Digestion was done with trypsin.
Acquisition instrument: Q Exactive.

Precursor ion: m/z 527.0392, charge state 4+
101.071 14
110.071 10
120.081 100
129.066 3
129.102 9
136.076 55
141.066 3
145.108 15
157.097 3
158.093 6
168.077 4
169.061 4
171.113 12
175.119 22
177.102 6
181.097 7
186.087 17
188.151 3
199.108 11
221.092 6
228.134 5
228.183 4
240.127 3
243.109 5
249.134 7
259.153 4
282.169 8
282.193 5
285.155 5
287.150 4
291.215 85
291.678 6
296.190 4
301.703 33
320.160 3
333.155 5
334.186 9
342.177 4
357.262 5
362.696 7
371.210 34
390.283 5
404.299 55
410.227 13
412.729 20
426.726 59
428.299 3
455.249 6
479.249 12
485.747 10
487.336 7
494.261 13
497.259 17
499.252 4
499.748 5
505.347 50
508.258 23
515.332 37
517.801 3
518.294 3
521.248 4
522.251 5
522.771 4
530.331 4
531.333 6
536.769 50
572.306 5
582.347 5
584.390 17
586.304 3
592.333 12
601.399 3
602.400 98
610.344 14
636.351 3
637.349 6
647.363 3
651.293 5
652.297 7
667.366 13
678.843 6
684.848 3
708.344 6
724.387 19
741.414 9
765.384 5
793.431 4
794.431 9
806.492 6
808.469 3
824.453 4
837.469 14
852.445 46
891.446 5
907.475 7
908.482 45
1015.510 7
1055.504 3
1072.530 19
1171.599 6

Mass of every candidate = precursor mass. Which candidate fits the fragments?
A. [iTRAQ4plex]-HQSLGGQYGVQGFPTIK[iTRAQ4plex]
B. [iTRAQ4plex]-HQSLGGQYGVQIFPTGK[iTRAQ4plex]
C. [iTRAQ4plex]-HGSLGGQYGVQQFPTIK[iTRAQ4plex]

[iTRAQ4plex]-HQSLGGQYGVQGFPTIK[iTRAQ4plex] (A). How many b and y ions match? 24 for A, 19 for B and 7 for C.

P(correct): 0.99
Fragment assignments:
immonium Q: 101.071
immonium H: 110.071
immonium F: 120.081
int. GV-CO: 129.102
immonium Y: 136.076
whole tag: 145.108
int. GV: 157.097
int. GQ-CO: 158.093
int. LG: 171.113
int. PT-H2O: 181.097
int. GQ: 186.087
int. PT: 199.108
int. YG: 221.092
int. VQ: 228.134
b3-H2O(2+): 240.127
int. GGQ: 243.109
b3(2+): 249.134
b1: 282.169
int. GVQ: 285.155
y1: 291.215
y4(2+): 301.703
int. YGV: 320.160
int. QGF: 333.155
b5(2+): 334.186
int. GVQG: 342.177
b6(2+): 362.696
y2: 404.299
b2: 410.227
b7(2+): 426.726
b3-H2O: 479.249
y3-H2O: 487.336
b3: 497.259
b8-H2O(2+): 499.252
b8-NH3(2+): 499.748
y3: 505.347
b8(2+): 508.258
b9(2+): 536.769
a4: 582.347
y4-H2O: 584.390
b10(2+): 586.304
b4-H2O: 592.333
y4: 602.400
b4: 610.344
b5: 667.366
b12(2+): 678.843
b6: 724.387
y6: 806.492
a7: 824.453
b7: 852.445
b8: 1015.510
b9-NH3: 1055.504
b9: 1072.530
b10: 1171.599